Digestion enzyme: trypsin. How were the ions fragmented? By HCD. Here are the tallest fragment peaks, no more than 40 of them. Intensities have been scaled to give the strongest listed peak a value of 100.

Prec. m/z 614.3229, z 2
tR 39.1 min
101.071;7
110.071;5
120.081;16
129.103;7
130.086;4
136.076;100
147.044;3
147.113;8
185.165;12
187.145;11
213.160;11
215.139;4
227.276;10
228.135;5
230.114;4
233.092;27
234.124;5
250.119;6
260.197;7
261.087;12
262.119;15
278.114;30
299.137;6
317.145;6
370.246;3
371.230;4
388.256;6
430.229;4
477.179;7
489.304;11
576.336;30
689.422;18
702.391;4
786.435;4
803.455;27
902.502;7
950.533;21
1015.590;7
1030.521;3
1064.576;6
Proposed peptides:
1. YNFNISTQLK (secure)
PTMs: none
Chemical formula: C56H86N14O17
Cleavages seen: 8 of 9
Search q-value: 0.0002
Measured neutral mass: 1226.631 Da
Specificity: one end was not made by the enzyme
Stretches of unproven order: F3-N4
Explained peaks: 101.07 is Q immonium, 120.08 is F immonium, 129.10 is y1-18, 130.09 is y1-17, 136.08 is Y immonium, 147.11 is y1, 228.14 is int. NI, 230.11 is int. TQ, 234.12 is int. NF-28, 250.12 is a2, 260.20 is y2, 261.09 is b2-17, 262.12 is int. NF, 278.11 is b2, 299.14 is int. STQ-18, 317.15 is int. STQ, 370.25 is y3-18, 371.23 is y3-17, 388.26 is y3, 430.23 is int. ISTQ, 489.30 is y4, 576.34 is y5, 689.42 is y6, 786.44 is y7-17, 950.53 is y8, 1064.58 is y9